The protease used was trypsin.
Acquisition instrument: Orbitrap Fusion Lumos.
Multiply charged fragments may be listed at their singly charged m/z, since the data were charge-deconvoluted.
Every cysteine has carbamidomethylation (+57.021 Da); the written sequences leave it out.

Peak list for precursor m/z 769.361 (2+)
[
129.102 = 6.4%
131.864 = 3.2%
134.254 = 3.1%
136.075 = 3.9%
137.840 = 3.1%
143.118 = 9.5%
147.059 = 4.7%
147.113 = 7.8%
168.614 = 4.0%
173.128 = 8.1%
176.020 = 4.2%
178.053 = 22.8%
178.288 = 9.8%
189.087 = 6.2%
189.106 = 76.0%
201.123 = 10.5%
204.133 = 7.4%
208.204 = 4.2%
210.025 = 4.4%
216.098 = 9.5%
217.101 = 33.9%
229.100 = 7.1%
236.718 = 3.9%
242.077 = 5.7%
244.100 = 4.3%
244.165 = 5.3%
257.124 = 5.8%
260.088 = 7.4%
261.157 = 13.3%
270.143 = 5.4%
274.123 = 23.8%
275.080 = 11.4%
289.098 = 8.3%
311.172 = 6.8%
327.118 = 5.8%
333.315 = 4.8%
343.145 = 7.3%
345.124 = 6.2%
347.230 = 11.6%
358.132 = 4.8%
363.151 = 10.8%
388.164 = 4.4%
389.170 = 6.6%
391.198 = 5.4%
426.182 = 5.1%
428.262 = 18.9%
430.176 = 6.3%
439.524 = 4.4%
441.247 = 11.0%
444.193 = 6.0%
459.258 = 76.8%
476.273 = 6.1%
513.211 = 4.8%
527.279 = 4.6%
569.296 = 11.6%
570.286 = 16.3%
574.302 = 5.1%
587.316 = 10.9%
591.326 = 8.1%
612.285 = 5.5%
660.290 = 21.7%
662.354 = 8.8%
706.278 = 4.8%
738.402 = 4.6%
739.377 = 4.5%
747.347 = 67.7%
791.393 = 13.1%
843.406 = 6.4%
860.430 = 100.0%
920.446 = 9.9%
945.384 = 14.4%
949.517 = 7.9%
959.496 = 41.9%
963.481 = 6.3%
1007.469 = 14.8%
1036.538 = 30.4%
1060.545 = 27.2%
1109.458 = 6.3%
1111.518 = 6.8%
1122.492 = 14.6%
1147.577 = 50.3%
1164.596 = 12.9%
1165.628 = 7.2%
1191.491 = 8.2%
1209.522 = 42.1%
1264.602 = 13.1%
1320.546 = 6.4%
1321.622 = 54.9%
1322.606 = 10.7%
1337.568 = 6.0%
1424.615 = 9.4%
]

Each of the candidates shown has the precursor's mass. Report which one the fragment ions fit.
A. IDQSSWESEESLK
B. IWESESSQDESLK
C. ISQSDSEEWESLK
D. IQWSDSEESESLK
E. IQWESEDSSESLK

Final answer: C, ISQSDSEEWESLK. Matched b and y fragment ions: 6 for A, 5 for B, 13 for C, 5 for D and 5 for E.

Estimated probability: 0.90
Peaks accounted for: 147.11 y(1), 347.23 y(3), 476.27 y(4), 662.35 y(5), 791.39 y(6), 920.45 y(7), 1007.47 y(8), 1122.49 y(9), 1209.52 y(10), 1337.57 y(11), 1424.62 y(12), 201.12 b(2), 1191.49 b(10), 129.10 y(1)-H2O, 1320.55 y(11)-NH3, 660.29 y(11)-H2O(2+), 311.17 b(3)-H2O, 173.13 a(2)